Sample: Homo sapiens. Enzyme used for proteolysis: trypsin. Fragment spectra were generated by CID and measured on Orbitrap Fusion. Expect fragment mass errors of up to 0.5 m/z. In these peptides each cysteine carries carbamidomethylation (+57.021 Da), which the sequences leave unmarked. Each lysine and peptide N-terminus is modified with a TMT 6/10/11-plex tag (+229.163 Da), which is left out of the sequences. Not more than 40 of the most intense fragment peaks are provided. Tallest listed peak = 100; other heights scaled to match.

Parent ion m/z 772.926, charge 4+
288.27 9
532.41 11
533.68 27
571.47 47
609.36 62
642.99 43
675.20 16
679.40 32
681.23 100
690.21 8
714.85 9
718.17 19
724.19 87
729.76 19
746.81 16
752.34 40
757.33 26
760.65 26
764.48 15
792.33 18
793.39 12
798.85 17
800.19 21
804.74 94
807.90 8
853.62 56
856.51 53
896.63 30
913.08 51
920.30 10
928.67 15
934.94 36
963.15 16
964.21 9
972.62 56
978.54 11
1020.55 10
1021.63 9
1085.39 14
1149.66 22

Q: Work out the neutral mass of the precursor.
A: The m/z less the proton mass (1.00728), all multiplied by 4, is 3087.675 Da.

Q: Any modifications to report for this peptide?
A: The answer is yes: oxidation on M18.

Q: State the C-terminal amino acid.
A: Arginine, written R.

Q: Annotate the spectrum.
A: b15+++ = 724.19, b21+++ = 972.62, b11++ = 856.51, b20+++ = 934.94, y5+ = 679.40, b9++ = 718.17, y6+ = 792.33, y12++ = 746.81, b13++ = 963.15, b15++ = 1085.39, y6+ iso1 = 793.39, y4+ = 532.41, b14++ = 1020.55, y7+ = 920.30, y2+ = 288.27, y11++ = 690.21

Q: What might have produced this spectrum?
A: RKPAPAQLNYLLTDEQIM(+15.99)EDLR
Match confidence: high, 98%

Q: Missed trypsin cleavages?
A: The count is 1, after R1.

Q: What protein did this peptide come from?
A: Sin3 histone deacetylase corepressor complex component SDS3 (SUDS3, Q9H7L9), residues 200 to 221.

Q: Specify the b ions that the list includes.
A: b9, b11, b13, b14, b15, b20 and b21.